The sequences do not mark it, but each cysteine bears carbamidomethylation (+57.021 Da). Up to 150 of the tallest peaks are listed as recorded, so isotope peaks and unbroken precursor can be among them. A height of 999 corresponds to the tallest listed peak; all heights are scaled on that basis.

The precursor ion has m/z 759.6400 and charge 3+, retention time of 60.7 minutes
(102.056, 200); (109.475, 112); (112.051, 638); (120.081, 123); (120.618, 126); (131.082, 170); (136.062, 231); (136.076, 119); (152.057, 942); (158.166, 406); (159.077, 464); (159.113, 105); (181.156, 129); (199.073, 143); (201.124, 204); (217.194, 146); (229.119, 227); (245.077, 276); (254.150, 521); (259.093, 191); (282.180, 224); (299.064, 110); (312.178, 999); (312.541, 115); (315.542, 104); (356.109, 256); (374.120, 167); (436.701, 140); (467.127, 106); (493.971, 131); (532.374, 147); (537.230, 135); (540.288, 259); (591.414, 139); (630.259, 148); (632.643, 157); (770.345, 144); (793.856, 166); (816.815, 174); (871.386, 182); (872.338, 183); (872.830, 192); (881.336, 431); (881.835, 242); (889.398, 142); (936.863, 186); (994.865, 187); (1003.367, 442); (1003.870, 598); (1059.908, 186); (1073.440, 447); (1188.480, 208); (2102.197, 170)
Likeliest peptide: GTLDEEDEEADSDTDDIDHR
Assignment confidence: very high
Formula: C88H133N25O46
Calculated monoisotopic mass: 2275.8837 Da
Bond coverage: 11 of 19
Protein's organism: Homo sapiens
Neutral mass: 2275.898 Da
Order not shown by the fragments: G1-T2, D4-E5, D7-E9, S12-D13, I17-D18, H19-R20
Peak labels:
| m/z | ion |
|---|---|
| 312.178 | y2 |
| 540.288 | y4 |
| 770.345 | y6 |
| 871.386 | y7 |
| 1073.440 | y9 |
| 537.230 | y9++ |
| 1188.480 | y10 |
| 630.259 | y11++ |
| 816.815 | y14++ |
| 881.336 | y15++ |
| 1003.367 | y17++ |
| 1059.908 | y18++ |
| 159.077 | b2 |
| 872.338 | y15-H2O++ |
| 936.863 | y16-H2O++ |
| 994.865 | y17-NH3++ |
| 254.150 | b3-H2O |
| 131.082 | a2 |
| 201.124 | int LD-CO |
| 229.119 | int LD |
| 245.077 | int DE |
| 259.093 | int EE |
| 356.109 | int DEE-H2O |
| 374.120 | int DEE |
| 102.056 | imm E |
| 881.835 | y15++ isotope |
| 1003.870 | y17++ isotope |

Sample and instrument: Sample species: Homo sapiens. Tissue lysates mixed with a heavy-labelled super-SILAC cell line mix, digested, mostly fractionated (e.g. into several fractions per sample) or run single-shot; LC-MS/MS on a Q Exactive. Protease: trypsin. Fragmentation method: HCD.